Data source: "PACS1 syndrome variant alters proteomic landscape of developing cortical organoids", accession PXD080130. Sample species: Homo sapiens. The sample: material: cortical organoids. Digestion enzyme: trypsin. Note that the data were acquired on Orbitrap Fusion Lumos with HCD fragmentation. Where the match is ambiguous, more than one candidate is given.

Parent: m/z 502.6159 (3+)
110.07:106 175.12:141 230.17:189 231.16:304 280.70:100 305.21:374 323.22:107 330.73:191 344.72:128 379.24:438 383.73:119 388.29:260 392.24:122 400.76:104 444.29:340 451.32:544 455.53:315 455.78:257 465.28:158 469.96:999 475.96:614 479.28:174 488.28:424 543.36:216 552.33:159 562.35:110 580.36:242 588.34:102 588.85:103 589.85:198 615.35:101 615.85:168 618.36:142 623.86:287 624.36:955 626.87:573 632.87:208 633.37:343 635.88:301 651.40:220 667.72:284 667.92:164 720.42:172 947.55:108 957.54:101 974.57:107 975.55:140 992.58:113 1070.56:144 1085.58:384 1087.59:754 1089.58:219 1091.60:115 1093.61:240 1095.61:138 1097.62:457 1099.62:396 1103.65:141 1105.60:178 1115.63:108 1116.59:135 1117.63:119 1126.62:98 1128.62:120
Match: (+304.21)-RVQS(+79.97)AEK(+304.21)
Est. probability: 99%
Mods: a TMTpro tag on the N-terminus, phosphorylation on S4 and a TMTpro tag on K7
Elemental formula: C49[13C]14H111N14[15N]4O21P
Theoretical neutral mass: 1504.8260 Da
Matched intensity: 27%
Bond coverage: 6 of 6
Measured neutral mass: 1504.826 Da
Stretches of unproven order: none
Matched peaks:
231.16 b1^2+
280.70 b2^2+
305.21 tag ion
344.72 b3^2+
379.24 b4-98^2+
451.32 y1
469.96 precursor-98^3+
479.28 b6-98^2+
543.36 b2-17
562.35 y2-18
580.36 y2
651.40 y3
720.42 y4-98
947.55 y6-98
957.54 b6-98